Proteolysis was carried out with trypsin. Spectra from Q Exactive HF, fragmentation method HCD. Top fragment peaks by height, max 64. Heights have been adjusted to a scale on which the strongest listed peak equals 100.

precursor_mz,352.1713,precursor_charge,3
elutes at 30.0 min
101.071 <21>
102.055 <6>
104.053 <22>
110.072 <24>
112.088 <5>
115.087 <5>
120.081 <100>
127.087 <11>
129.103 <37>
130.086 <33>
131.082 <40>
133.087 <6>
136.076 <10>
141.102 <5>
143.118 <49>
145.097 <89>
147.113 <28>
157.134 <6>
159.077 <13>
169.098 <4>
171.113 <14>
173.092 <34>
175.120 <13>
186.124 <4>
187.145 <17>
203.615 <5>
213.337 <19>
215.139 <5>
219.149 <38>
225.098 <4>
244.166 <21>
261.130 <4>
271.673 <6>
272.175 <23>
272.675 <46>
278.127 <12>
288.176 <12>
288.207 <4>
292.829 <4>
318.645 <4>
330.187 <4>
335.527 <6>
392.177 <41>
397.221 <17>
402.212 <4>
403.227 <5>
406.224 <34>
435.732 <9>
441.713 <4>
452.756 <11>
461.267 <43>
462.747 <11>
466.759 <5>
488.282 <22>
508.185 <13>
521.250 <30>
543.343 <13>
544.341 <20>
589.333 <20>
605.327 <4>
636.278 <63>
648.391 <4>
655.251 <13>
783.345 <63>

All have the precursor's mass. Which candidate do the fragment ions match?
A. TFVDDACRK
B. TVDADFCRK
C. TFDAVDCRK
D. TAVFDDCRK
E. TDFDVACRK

TAVFDDCRK (D). Matched b and y ion counts: 3 for A, 3 for B, 5 for C, 11 for D and 3 for E.

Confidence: 99%
Fragment assignments: immonium R-NH3 at 112.088 | immonium F at 120.081 | y1-H2O at 129.103 | y1-NH3 at 130.086 | int(AV-CO) at 143.118 | a2 at 145.097 | y1 at 147.113 | int(AV) at 171.113 | b2 at 173.092 | y3++ at 203.615 | a3 at 244.166 | y4++ at 261.130 | y5++ at 318.645 | y6++ at 392.177 | y3 at 406.224 | y7++ at 441.713 | y4 at 521.250 | y5 at 636.278 | y6 at 783.345